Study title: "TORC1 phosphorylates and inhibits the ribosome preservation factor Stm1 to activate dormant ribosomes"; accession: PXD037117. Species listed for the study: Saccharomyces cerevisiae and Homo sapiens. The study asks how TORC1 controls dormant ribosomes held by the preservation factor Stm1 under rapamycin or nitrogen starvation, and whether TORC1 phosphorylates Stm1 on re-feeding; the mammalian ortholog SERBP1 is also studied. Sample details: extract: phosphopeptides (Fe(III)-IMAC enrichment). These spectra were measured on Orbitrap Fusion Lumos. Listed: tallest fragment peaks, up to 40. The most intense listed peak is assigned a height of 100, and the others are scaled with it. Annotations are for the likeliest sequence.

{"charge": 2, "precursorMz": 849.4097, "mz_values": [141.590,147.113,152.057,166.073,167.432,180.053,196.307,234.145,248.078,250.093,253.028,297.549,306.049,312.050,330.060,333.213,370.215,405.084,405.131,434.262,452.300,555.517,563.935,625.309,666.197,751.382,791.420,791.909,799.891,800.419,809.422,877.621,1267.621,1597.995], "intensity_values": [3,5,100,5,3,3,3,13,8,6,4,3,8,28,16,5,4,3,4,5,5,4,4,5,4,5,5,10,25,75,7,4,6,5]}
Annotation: nothing assigned
Call: not identified
Neutral mass: 1696.805 Da